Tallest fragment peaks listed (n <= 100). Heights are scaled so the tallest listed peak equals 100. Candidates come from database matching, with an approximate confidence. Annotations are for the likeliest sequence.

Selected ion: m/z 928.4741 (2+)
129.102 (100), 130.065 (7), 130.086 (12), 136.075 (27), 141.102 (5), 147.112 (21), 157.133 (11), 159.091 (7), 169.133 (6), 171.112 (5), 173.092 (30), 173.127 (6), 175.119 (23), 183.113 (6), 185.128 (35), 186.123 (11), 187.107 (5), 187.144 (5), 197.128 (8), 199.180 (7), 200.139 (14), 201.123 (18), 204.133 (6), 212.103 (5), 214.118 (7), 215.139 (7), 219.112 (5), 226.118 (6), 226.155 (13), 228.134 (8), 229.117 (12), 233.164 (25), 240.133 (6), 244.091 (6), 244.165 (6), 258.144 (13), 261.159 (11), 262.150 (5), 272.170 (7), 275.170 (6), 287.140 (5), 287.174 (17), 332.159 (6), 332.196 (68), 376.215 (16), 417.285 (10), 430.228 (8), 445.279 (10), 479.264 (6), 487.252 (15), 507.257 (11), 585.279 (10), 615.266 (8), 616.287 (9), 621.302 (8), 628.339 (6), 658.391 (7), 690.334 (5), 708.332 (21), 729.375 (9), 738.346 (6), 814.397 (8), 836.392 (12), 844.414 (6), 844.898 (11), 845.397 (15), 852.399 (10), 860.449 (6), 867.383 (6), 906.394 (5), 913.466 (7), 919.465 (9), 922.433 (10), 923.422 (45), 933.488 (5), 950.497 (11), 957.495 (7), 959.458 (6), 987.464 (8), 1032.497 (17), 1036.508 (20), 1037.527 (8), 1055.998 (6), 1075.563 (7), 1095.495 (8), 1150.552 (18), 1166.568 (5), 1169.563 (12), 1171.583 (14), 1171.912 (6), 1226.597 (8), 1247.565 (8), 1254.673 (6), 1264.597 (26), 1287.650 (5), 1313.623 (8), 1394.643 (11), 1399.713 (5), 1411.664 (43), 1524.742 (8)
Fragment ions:
147.112	y(1)
275.170	y(2)
376.215	y(3)
507.257	y(4)
621.302	y(5)
708.332	y(6)
836.392	y(7)
923.422	y(8)
1036.508	y(9)
1150.552	y(10)
1264.597	y(11)
1411.664	y(12)
1524.742	y(13)
185.128	b(2)
332.196	b(3)
445.279	b(4)
129.102	y(1)-18
130.086	y(1)-17
258.144	y(2)-17
906.394	y(8)-17
1247.565	y(11)-17
1394.643	y(12)-17
157.133	a(2)
417.285	a(4)
919.465	parent-18(2+)
479.264	internal AFIF
Peptide call: IAFIFNNLSQSNMTQK
Match probability: 99%
PTMs: none; Theoretical neutral mass: 1854.9298 Da; Error: +2.1 ppm; Bonds covered: 14 of 15; Stretches of unproven order: I1-A2

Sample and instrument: The study's record names Homo sapiens and Mus musculus. The digesting enzyme was trypsin. Mass spectrometer used: Q Exactive.